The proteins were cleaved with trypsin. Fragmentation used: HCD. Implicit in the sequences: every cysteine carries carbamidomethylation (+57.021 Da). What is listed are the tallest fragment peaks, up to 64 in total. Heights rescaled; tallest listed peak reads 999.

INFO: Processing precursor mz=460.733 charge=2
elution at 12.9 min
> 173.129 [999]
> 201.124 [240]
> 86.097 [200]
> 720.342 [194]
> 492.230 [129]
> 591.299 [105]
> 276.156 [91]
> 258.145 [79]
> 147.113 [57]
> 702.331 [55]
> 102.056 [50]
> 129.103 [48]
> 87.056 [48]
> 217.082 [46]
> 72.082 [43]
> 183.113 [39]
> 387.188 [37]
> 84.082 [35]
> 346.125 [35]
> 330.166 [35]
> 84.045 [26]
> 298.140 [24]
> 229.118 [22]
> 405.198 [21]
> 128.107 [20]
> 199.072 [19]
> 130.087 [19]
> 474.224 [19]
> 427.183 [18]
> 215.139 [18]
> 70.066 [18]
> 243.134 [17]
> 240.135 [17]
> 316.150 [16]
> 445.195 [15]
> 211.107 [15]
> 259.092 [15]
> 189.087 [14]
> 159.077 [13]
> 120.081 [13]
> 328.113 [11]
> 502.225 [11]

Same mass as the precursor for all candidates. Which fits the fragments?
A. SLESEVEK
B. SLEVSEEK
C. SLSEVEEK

SLEVSEEK, option B.

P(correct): 0.99
Fragment assignments: y1 at 147.11, y2 at 276.16, y3 at 405.20, y4 at 492.23, y5 at 591.30, y6 at 720.34, b2 at 201.12, b3 at 330.17, y1-H2O at 129.10, y1-NH3 at 130.09, y2-H2O at 258.15, y3-H2O at 387.19, y4-H2O at 474.22, y6-H2O at 702.33, b2-H2O at 183.11, a2 at 173.13, SE-CO internal at 189.09, SE-H2O internal at 199.07, EV-H2O internal at 211.11, LE-CO internal at 215.14, SE internal at 217.08, EV internal at 229.12, LE internal at 243.13, EE internal at 259.09, EVS-H2O internal at 298.14, EVS internal at 316.15, SEE-H2O internal at 328.11, SEE internal at 346.13, EVSE internal at 445.20, Imm-V at 72.08, Imm-E-H2O at 84.05, Imm-K-NH3 at 84.08, Imm-L/I at 86.10, Imm-E at 102.06